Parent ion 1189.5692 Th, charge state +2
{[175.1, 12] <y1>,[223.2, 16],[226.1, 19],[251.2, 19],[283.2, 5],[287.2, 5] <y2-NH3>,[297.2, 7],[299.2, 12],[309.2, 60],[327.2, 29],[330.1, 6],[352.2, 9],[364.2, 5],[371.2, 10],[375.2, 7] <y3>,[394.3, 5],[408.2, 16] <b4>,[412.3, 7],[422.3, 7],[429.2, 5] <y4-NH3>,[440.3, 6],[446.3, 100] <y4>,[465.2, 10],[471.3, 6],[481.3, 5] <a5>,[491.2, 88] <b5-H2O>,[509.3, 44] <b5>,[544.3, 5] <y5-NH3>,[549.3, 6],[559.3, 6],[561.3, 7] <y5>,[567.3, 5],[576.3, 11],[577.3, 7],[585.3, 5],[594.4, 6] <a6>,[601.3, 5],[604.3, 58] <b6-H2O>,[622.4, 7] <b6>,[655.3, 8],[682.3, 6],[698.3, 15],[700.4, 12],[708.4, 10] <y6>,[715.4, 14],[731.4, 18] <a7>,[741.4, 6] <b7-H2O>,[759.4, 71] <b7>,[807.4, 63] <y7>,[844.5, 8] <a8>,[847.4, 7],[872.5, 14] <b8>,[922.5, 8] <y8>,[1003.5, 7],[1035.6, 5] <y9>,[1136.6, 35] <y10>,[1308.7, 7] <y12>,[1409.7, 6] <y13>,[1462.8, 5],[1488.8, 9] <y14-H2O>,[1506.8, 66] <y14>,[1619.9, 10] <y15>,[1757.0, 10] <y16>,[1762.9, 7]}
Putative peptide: (-17.03)-QAPQTIHLPTGDTLDVFDAAER, secure, 99%
Molecular formula: C104H160N28O36
Theoretical neutral mass: 2377.1550 Da
Precursor error: -13.1 ppm
Bond coverage: 16 of 21
Species: Sparus aurata
Measured neutral mass: 2377.124 Da

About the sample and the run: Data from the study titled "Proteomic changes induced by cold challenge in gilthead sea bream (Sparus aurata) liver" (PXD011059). Taxonomy: Sparus aurata. The sample: material: liver (pool of three fish); time: t2 (end of 4-week cold maintenance at 11 °C); medium: experimental feed formulation; setting: recirculating aquaculture system tanks; extract: urea/thiourea/CHAPS protein extract, filter-aided tryptic digest. Protease for the digest: trypsin. The measurements were made on Q-Tof Ultima. The fragment scans are low resolution (about ±0.5 m/z).